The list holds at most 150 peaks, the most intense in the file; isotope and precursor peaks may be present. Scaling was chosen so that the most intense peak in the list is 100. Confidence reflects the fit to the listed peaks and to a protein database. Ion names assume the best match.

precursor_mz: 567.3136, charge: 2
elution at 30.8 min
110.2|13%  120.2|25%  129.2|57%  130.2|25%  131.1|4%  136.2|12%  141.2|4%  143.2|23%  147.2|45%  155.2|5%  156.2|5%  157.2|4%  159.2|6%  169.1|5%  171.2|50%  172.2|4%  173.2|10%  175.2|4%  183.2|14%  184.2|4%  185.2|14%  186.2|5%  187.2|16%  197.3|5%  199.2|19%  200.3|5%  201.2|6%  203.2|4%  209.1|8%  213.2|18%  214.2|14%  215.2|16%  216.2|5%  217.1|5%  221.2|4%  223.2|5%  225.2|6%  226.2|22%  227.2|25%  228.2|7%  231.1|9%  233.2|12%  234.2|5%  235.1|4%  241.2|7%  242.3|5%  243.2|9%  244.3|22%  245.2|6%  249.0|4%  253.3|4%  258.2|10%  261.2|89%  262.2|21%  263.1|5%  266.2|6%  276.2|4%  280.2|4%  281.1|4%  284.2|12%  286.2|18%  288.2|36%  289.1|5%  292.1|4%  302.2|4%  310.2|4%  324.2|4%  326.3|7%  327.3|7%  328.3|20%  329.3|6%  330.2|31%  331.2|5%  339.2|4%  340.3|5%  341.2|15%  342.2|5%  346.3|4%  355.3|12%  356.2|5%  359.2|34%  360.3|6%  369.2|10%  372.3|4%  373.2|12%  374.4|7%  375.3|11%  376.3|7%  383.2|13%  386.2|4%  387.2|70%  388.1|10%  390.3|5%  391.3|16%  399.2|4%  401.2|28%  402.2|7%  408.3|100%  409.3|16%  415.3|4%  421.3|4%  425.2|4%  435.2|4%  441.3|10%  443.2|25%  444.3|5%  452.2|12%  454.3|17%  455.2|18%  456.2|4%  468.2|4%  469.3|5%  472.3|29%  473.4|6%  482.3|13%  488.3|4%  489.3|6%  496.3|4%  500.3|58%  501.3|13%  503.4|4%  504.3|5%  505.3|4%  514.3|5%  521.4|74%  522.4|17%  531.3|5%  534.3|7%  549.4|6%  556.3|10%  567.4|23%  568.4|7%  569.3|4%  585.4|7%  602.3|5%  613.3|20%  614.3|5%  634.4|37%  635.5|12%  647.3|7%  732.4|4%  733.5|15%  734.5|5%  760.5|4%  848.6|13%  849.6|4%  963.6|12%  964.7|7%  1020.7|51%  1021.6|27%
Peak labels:
m/z 147.2: y1
m/z 261.2: y2
m/z 408.3: y3
m/z 521.4: y4
m/z 634.4: y5
m/z 733.5: y6
m/z 848.6: y7
m/z 963.6: y8
m/z 1020.7: y9
m/z 171.2: b2
m/z 286.2: b3
m/z 401.2: b4
m/z 500.3: b5
m/z 613.3: b6
m/z 129.2: y1-H2O
m/z 243.2: y2-H2O
m/z 390.3: y3-H2O
m/z 391.3: y3-NH3
m/z 503.4: y4-H2O
m/z 504.3: y4-NH3
m/z 383.2: b4-H2O
m/z 482.3: b5-H2O
m/z 143.2: a2
m/z 258.2: a3
m/z 373.2: a4
m/z 472.3: a5
m/z 120.2: imm. F
m/z 402.2: b4+i
m/z 409.3: y3+i
m/z 501.3: b5+i
m/z 522.4: y4+i
m/z 614.3: b6+i
m/z 635.5: y5+i
m/z 734.5: y6+i
m/z 849.6: y7+i
m/z 964.7: y8+i
m/z 1021.6: y9+i
Best hit: IGDDVIIFNK
Match confidence: very strong
Error: -0.2 ppm
Share of listed intensity explained: 48%
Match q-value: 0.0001
Source protein: Dolichyl-diphosphooligosaccharide--protein glycosyltransferase subunit 2 (LOC412045, A0A7M7LQ41)
Position in protein: 344-353
Species: Apis mellifera

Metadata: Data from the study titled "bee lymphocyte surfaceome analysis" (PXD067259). The sample comes from Apis mellifera. Sample conditions: material: hemocytes; extract: cell-surface tryptic shaving peptides. Digestion protease: trypsin. Spectra were acquired by HCD fragmentation; the instrument was Orbitrap Exploris 240. MS2 resolution: low (0.5 m/z tolerance).